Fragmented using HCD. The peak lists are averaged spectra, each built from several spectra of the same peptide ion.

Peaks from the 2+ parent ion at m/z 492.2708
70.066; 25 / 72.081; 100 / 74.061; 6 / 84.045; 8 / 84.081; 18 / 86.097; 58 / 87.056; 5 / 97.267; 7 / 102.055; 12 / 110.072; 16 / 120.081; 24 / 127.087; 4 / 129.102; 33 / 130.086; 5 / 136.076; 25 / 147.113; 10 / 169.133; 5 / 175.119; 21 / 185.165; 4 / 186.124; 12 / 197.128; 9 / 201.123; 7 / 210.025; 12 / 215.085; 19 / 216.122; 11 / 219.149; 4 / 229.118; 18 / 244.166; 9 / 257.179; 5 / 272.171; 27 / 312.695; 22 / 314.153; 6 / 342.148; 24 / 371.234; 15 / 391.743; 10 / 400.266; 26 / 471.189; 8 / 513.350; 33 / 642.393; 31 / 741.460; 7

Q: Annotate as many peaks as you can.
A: 70.066 is imm P, 72.081 is imm V, 84.045 is imm E-H2O, 84.081 is imm K-NH3, 86.097 is imm L/I, 102.055 is imm E, 175.119 is y1, 201.123 is int(VE-CO), 215.085 is a2, 229.118 is int(VE), 257.179 is y4^2, 272.171 is y2, 312.695 is y5-H2O^2, 314.153 is a3, 342.148 is b3, 371.234 is y6^2, 400.266 is y3, 471.189 is b4, 513.350 is y4, 642.393 is y5, 741.460 is y6

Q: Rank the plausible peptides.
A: C(+39.99)VVEIKPR (almost certain)

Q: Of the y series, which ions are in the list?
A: y1, y2, y3, y4, y5 and y6.

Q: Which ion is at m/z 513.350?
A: Ion y4 is the peak at m/z 513.350: the last 4 residues (IKPR), charge 1+.

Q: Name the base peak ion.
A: m/z 72.081 is imm V: the immonium ion of valine.

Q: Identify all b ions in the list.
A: b3 and b4.